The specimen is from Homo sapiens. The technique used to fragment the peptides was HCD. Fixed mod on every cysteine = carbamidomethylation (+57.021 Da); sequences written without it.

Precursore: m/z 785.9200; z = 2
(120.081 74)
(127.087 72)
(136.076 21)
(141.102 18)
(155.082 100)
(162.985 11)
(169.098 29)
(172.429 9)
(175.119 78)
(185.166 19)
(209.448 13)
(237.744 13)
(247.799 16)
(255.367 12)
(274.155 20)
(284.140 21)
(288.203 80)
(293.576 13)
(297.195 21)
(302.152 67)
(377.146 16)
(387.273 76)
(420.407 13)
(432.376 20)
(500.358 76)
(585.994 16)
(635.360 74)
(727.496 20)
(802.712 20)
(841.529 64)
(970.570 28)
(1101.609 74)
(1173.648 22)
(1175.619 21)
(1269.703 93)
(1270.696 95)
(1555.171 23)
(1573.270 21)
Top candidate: GPFPAMENQVLVIR, fairly high
PTMs: none; Molecular formula: C71H115N19O19S; Mass error: -5.3 ppm; Intensity explained: 77%; Protein match: Dual specificity mitogen-activated protein kinase kinase 5 (MAP2K5, Q13163); Species: Homo sapiens
Assigned peaks: 120.08 = Imm-F, 127.09 = a2, 141.10 = internal-PA-28, 155.08 = b2, 169.10 = internal-PA, 175.12 = y1, 274.16 = a3, 284.14 = b3-18, 288.20 = y2, 302.15 = b3, 387.27 = y3, 500.36 = y4, 635.36 = y11^2, 841.53 = y7, 970.57 = y8, 1101.61 = y9, 1269.70 = y11, 1270.70 = y11 isotope